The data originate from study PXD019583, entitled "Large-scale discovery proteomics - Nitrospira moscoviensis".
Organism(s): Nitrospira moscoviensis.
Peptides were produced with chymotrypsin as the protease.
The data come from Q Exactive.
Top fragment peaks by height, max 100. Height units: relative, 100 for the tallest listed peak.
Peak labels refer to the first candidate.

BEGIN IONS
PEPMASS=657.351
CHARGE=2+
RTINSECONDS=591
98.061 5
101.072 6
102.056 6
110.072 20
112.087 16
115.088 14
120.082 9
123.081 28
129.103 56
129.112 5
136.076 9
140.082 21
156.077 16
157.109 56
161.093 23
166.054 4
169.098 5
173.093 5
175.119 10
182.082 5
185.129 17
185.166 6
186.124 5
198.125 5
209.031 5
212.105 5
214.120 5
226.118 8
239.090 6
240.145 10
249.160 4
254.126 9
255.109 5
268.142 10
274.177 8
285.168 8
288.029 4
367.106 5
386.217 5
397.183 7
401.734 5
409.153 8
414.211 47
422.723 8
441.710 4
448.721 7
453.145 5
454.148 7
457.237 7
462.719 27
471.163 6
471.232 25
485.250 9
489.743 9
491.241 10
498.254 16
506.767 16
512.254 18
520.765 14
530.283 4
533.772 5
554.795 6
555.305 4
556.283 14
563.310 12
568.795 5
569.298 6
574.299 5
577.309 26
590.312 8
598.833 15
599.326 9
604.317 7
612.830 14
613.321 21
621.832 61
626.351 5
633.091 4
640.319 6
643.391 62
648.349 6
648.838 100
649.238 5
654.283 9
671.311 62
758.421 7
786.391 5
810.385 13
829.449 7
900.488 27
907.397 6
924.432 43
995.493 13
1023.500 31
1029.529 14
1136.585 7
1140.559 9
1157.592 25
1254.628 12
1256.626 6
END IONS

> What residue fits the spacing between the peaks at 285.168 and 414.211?
Observed 129.043, residue mass 129.043, matched to glutamate (E).

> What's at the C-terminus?
Alanine, written A.

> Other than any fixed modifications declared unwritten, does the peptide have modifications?
No, nothing to report.

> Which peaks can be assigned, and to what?
y2: 161.093
y3: 274.177
y6: 643.391
y7: 758.421
y8: 829.449
y9: 900.488
y10: 1029.529
y11: 1157.592
b2: 285.168
b3: 414.211
b4: 485.250
b5: 556.283
b6: 671.311
b8^2+: 471.232
b9^2+: 520.765
b10^2+: 577.309
b11^2+: 612.830
y11-NH3: 1140.559
b2-NH3: 268.142
b3-NH3: 397.183
b6-NH3: 654.283
b7-NH3: 810.385
b8-NH3: 924.432
b8-NH3^2+: 462.719
b9-NH3: 1023.500
b9-NH3^2+: 512.254
b10-NH3: 1136.585
b10-NH3^2+: 568.795
b11-NH3^2+: 604.317
a1: 129.112
a3: 386.217
precursor-H2O^2+: 648.349
precursor-NH3^2+: 648.838
internal IA: 185.129
internal NV-CO: 186.124
internal NV: 214.120
Q immonium: 101.072
E immonium: 102.056
R-NH3 immonium: 112.087
b10-NH3^2+ M+1: 569.298

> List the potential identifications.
{"RQEAADRNVIAA": 0.99}

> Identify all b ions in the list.
b2, b3, b4, b5, b6, b8, b9, b10 and b11.

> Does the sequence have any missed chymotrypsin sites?
Count: 0.